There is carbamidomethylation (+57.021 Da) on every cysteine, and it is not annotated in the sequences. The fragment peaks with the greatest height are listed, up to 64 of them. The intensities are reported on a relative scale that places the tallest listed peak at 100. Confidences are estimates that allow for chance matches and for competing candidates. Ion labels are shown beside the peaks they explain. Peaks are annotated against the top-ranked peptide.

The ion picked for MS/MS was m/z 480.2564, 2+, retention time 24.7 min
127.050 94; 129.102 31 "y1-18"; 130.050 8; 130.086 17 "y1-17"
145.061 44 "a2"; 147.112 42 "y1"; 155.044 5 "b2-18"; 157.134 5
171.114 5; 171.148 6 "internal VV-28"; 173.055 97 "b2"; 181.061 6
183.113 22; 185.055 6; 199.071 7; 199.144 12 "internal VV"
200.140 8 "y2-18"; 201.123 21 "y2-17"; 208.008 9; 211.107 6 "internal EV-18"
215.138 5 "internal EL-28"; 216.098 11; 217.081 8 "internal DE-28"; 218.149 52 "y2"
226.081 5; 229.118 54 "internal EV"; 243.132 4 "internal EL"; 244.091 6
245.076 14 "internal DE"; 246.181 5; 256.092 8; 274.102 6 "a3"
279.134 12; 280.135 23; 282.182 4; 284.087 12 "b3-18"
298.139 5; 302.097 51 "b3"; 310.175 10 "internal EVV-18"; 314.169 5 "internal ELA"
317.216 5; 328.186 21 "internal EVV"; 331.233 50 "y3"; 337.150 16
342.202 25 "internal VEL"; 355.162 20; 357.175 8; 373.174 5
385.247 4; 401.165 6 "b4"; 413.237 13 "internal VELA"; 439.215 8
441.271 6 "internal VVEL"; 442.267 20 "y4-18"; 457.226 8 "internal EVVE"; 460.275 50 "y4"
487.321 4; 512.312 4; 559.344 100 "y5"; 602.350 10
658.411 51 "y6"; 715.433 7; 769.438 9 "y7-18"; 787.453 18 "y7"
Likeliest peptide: GDEVVELAK (prob. 99%)
Modified residues: none
Mass error: +1.2 ppm
Intensity explained: 73%
Cleavages seen: 7 of 8
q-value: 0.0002
Observed mass: 958.498 Da

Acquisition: Digestion was done with trypsin. Fragmentation was carried out by HCD, with Q Exactive as the instrument.